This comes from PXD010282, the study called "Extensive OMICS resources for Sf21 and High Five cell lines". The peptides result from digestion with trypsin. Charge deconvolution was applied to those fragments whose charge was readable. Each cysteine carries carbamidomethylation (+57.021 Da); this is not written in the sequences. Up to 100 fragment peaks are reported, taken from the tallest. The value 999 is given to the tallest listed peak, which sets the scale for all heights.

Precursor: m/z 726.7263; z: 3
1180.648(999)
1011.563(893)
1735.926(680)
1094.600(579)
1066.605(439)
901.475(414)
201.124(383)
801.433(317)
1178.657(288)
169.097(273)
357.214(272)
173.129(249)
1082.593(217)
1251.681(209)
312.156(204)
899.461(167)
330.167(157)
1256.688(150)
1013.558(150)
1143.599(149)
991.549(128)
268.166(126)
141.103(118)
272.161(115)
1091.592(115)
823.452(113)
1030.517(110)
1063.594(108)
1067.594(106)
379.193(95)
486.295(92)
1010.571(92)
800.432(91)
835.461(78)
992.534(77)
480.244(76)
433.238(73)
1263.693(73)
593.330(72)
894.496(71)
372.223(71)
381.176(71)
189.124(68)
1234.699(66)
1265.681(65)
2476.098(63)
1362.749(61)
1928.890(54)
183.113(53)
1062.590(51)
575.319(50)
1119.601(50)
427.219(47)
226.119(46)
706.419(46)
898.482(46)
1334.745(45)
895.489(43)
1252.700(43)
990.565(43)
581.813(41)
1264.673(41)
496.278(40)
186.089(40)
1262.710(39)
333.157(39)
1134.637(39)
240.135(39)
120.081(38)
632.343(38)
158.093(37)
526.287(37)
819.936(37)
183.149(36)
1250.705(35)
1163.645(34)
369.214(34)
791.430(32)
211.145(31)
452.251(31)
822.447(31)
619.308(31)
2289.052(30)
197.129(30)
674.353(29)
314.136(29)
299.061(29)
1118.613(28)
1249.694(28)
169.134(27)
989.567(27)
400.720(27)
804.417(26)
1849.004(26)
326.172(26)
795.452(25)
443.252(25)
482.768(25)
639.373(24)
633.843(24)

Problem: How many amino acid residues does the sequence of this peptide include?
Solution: 21 amino acid residues.

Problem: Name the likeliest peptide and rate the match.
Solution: LSELPGPEVLLEPGKADGQTK (prob. 0.99)

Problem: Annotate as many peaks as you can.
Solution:
- 173.129: a2
- 183.113: b2-H2O
- 201.124: b2
- 268.166: LPG internal
- 312.156: b3-H2O
- 326.172: PEV internal
- 330.167: b3
- 381.176: PGPE internal
- 427.219: SELP internal
- 433.238: y4
- 443.252: b4
- 480.244: PGPEV internal
- 593.330: PGPEVL internal
- 619.308: y6
- 791.430: y15(2+)
- 804.417: y8
- 819.936: y16(2+)
- 901.475: y9
- 1030.517: y10
- 1143.599: y11
- 1256.688: y12
- 1735.926: y17
- 1849.004: y18

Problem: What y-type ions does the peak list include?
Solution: y4, y6, y8, y9, y10, y11, y12, y15, y16, y17 and y18.